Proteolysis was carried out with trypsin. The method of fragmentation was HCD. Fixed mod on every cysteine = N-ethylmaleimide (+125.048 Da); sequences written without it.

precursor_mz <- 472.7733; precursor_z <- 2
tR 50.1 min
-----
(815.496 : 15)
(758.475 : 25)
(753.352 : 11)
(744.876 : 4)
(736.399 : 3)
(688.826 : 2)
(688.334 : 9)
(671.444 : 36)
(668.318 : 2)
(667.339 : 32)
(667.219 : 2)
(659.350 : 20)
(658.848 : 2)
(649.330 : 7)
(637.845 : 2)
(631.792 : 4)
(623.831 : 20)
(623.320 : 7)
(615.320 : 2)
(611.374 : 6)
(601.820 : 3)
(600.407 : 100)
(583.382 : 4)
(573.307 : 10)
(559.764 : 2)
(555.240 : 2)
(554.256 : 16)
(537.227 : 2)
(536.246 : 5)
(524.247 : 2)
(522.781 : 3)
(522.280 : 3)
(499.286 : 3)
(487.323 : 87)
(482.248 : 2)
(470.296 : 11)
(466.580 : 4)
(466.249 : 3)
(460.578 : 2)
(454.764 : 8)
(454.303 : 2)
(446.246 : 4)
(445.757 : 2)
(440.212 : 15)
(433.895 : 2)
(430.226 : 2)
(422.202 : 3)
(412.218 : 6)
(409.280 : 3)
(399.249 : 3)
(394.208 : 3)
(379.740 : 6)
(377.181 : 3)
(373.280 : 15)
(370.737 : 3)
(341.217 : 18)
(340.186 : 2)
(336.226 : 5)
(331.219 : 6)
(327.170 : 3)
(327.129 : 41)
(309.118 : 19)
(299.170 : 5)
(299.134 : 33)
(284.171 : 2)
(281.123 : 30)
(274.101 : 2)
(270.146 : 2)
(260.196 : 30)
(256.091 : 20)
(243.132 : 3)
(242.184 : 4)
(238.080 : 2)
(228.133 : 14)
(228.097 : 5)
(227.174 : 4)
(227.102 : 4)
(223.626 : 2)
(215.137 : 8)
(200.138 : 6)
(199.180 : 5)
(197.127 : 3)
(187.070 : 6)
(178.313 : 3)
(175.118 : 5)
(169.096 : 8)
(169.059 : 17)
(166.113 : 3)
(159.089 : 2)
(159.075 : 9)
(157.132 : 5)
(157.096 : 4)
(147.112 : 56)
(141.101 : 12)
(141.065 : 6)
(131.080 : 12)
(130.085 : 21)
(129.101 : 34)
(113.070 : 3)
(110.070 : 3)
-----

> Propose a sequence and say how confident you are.
EGSALNLIK
Chance of being right: 0.99
Other possibilities: none in contention

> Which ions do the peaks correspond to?
147.11 y(1) | 260.20 y(2) | 373.28 y(3) | 487.32 y(4) | 600.41 y(5) | 671.44 y(6) | 336.23 y(6)++ | 758.48 y(7) | 379.74 y(7)++ | 815.50 y(8) | 187.07 b(2) | 274.10 b(3) | 129.10 y(1)-H2O | 130.09 y(1)-NH3 | 242.18 y(2)-H2O | 470.30 y(4)-NH3 | 583.38 y(5)-NH3 | 370.74 y(7)-H2O++ | 399.25 y(8)-H2O++ | 169.06 b(2)-H2O | 256.09 b(3)-H2O | 327.13 b(4)-H2O | 440.21 b(5)-H2O | 554.26 b(6)-H2O | 555.24 b(6)-NH3 | 667.34 b(7)-H2O | 668.32 b(7)-NH3 | 159.08 a(2) | 199.18 internal LI-CO | 200.14 internal LN-CO | 227.17 internal LI | 228.13 internal LN | 299.17 internal ALN | 341.22 internal LNL | 454.30 internal LNLI

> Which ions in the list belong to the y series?
y1, y2, y3, y4, y5, y6, y7 and y8.

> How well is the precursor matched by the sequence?
The calculated m/z is 472.7742, so the error is -1.9 ppm.

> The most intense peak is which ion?
m/z: 600.407 | Ion: y(5) | Description: the last 5 residues (LNLIK), charge 1+